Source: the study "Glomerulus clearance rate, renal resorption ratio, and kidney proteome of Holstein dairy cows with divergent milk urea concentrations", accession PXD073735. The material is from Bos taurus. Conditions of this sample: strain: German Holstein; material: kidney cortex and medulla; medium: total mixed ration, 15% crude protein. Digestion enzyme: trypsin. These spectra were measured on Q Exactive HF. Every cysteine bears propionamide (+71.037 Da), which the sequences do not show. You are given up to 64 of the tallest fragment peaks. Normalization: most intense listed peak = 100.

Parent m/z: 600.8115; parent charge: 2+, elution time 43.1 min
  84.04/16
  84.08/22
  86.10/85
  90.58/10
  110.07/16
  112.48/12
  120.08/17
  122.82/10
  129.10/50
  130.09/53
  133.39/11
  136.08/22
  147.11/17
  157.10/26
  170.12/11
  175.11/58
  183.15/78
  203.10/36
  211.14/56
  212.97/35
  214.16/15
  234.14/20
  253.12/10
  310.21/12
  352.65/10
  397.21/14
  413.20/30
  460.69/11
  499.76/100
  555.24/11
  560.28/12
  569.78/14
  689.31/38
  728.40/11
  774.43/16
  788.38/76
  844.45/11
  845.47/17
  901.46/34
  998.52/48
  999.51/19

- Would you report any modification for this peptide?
  None.

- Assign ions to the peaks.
  y1+ +K = 147.11 | y2+ +S = 234.14 | y3+ +Y = 397.21 | y5+ +EY = 689.31 | y6+ +V = 788.38 | y7+ +L = 901.46 | y8+ +P = 998.52 | y8++ = 499.76 | b2+ +TT = 203.10 | y1-H2O+ = 129.10 | y1-NH3+ = 130.09 | a2+ = 175.11 | int PL-CO = 183.15 | int PL = 211.14 | int PLV = 310.21 | int VEYY = 555.24 | imm. E-H2O = 84.04 | imm. K-NH3 = 84.08 | imm. L/I = 86.10 | imm. Y = 136.08

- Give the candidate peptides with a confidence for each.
  1) TTPLVEYYSK (0.99)

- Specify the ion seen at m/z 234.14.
  Ion: y2+. m/z: 234.14. Corresponds to the last 2 residues (SK), charge 1+.